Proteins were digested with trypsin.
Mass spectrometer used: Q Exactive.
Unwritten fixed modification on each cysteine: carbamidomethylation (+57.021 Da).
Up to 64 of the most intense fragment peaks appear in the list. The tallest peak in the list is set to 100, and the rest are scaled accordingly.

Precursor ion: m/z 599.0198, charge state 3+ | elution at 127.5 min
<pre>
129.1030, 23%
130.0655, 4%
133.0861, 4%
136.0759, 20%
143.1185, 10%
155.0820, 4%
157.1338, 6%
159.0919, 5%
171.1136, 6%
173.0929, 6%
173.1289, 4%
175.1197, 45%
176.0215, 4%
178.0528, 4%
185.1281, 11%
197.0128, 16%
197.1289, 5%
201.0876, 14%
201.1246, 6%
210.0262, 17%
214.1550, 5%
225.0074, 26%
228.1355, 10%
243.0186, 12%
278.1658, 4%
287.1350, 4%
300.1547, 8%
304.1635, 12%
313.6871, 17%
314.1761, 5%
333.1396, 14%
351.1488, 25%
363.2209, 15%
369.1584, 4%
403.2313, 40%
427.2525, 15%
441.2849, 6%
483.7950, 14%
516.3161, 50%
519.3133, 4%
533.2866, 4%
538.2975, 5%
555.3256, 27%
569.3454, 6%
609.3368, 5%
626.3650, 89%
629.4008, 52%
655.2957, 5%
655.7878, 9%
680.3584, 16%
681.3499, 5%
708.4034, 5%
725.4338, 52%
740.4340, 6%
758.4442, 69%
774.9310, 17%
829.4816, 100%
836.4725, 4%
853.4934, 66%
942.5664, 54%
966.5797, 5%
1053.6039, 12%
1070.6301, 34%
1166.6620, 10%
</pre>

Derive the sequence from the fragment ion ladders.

Precursor: m/z 599.0198; charge: 3+; neutral mass: 1794.038 Da.

y ions, from the C-terminus, starting at water plus a proton (19.018):
y1 175.1197: +156.1019 = R
y2 304.1635: +129.0438 = E
y3 403.2313: +99.0678 = V
y4 516.3161: +113.0848 = L/I
y5 629.4008: +113.0847 = L/I
y6 758.4442: +129.0434 = E
y7 829.4816: +71.0374 = A
y8 942.5664: +113.0848 = L/I
y9 1070.6301: +128.0637 = Q
MH+ minus the last y ion: 724.41 = an open gap

The b ions, taken from the N-terminus, build up from a proton (1.007):
b? 441.2849: +440.2776 = an open gap
b? 555.3256: +114.0407 = N
b? 626.3650: +71.0394 = A
b? 725.4338: +99.0688 = V
b? 853.4934: +128.0596 = Q
b? 966.5797: +113.0863 = L/I
b? 1166.6620: +200.0823 = possibly A + E

Partial sequence: [440.2776]NAVQLAELLVER. Any L could be I.

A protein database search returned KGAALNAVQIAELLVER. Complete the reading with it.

The gap of 440.2776 is KGAAL, calculated 440.275.
The whole peptide comes to 1794.036 Da, against 1794.038 measured.

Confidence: 0.99
Peak identities:
y1 175.1197
y2 304.1635
y3 403.2313
y4 516.3161
y5 629.4008
y6 758.4442
y7 829.4816
y8 942.5664
y9 1070.6301
b5 441.2849
b6 555.3256
b6^2+ 278.1658
b7 626.3650
b7^2+ 313.6871
b8 725.4338
b8^2+ 363.2209
b9 853.4934
b9^2+ 427.2525
b10 966.5797
b10^2+ 483.7950
b11^2+ 519.3133
b12 1166.6620
y2-NH3 287.1350
y6-H2O 740.4340
y9-NH3 1053.6039
b6-NH3 538.2975
b7-NH3 609.3368
b8-NH3 708.4034
b9-NH3 836.4725
AV-CO internal 143.1185
AL-CO internal 157.1338
AV internal 171.1136
AE-CO internal 173.0929
AL internal 185.1281
AE internal 201.0876
LN internal 228.1355